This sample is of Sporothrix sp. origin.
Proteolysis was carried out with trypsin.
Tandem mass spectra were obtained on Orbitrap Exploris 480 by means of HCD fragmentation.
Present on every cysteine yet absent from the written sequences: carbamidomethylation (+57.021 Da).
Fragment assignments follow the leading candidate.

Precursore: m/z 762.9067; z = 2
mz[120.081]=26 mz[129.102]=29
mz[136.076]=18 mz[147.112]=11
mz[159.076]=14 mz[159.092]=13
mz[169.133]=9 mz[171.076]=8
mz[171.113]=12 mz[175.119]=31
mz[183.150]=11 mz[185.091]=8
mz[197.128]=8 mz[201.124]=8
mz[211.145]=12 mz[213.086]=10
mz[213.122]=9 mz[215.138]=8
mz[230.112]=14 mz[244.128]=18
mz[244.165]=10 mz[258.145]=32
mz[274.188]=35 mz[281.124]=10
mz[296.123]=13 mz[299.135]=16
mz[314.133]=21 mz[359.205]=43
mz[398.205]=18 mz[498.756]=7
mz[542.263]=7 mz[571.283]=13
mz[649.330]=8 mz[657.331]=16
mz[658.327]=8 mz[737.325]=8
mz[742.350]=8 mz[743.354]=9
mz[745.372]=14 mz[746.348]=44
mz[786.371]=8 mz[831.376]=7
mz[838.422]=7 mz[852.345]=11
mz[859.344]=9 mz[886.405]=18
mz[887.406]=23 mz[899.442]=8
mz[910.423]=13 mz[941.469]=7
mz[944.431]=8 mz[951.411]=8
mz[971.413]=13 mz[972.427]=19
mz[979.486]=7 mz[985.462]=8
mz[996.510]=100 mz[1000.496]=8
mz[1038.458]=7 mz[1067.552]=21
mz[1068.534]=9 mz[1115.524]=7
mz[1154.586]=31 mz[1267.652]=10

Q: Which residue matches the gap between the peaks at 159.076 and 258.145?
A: The step is 99.069; valine (V) has residue mass 99.068 and matches it.

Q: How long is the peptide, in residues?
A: Its length is 15 residues.

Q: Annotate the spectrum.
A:
159.076 b2
175.119 y1
258.145 b3
274.188 y2
498.756 y9^2
657.331 y6
786.371 y7
899.442 y8
979.486 y9-NH3
996.510 y9
1067.552 y10
1154.586 y11
1267.652 y12

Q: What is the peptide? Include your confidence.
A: SAVLSAPLEGNPDVR
Confidence: 0.99